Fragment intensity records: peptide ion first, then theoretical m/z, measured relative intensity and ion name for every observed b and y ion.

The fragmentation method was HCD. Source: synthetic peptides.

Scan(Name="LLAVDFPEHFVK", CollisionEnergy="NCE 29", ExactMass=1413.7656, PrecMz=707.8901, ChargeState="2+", ms2=[(147.113, 110, "y1"), (227.175, 1000, "b2"), (246.181, 60, "y2"), (298.213, 800, "b3"), (378.706, 40, "y6++"), (393.250, 90, "y3"), (397.281, 70, "b4"), (452.240, 80, "y7++"), (509.753, 70, "y8++"), (512.308, 70, "b5"), (530.309, 180, "y4"), (559.287, 140, "y9++"), (594.806, 370, "y10++"), (651.348, 130, "y11++"), (659.376, 60, "b6"), (756.404, 740, "y6"), (885.472, 30, "b8"), (903.472, 500, "y7"), (1018.499, 820, "y8"), (1022.531, 20, "b9"), (1117.568, 380, "y9"), (1169.599, 30, "b10"), (1188.605, 700, "y10"), (1268.667, 40, "b11"), (1301.689, 30, "y11")])

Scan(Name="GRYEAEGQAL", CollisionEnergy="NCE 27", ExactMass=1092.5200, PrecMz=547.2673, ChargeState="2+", ms2=[(132.102, 240, "y1"), (203.139, 460, "y2"), (214.130, 20, "b2"), (331.198, 10, "y3"), (353.661, 40, "b6++"), (382.172, 110, "b7++"), (388.219, 20, "y4"), (446.201, 280, "b8++"), (481.720, 310, "b9++"), (506.236, 100, "b4"), (517.262, 10, "y5"), (577.273, 160, "b5"), (706.315, 460, "b6"), (763.337, 170, "b7"), (891.396, 1000, "b8"), (962.433, 410, "b9")])

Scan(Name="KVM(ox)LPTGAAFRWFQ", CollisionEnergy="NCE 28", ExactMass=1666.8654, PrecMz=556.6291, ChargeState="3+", ms2=[(147.076, 730, "y1"), (293.175, 30, "b5++"), (294.145, 200, "y2"), (343.699, 70, "b6++"), (372.210, 70, "b7++"), (375.206, 60, "b3"), (392.200, 100, "y5++"), (407.728, 280, "b8++"), (427.719, 190, "y6++"), (443.247, 80, "b9++"), (463.238, 20, "y7++"), (480.224, 50, "y3"), (488.290, 390, "b4"), (491.748, 30, "y8++"), (590.799, 50, "y10++"), (594.832, 280, "b11++"), (636.325, 340, "y4"), (647.341, 20, "y11++"), (686.391, 150, "b6"), (687.871, 390, "b12++"), (743.412, 690, "b7"), (761.405, 900, "b13++"), (783.394, 1000, "y5"), (814.449, 550, "b8"), (854.431, 650, "y6"), (885.486, 170, "b9"), (925.468, 90, "y7"), (982.489, 180, "y8"), (1083.537, 40, "y9")])

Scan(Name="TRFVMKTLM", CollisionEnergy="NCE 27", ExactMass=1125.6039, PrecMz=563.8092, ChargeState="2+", ms2=[(150.058, 291, "y1"), (258.156, 70, "b2"), (263.142, 430, "y2"), (364.190, 105, "y3"), (382.218, 23, "b6++"), (405.224, 430, "b3"), (432.742, 523, "b7++"), (489.284, 1000, "b8++"), (492.285, 105, "y4"), (504.293, 221, "b4"), (623.326, 47, "y5"), (635.333, 453, "b5"), (763.428, 988, "b6"), (864.476, 372, "b7"), (869.462, 116, "y7")])

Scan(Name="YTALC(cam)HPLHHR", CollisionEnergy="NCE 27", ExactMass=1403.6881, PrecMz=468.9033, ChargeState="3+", ms2=[(175.119, 50, "y1"), (265.118, 120, "b2"), (312.178, 50, "y2"), (330.190, 50, "y5++"), (336.155, 40, "b3"), (398.720, 80, "y6++"), (422.195, 30, "b7++"), (449.237, 70, "y3"), (449.239, 60, "b4"), (478.735, 190, "y7++"), (478.737, 30, "b8++"), (535.277, 200, "y8++"), (562.321, 110, "y4"), (570.796, 1000, "y9++"), (621.320, 630, "y10++"), (659.374, 290, "y5"), (796.432, 60, "y6"), (956.463, 30, "y7")])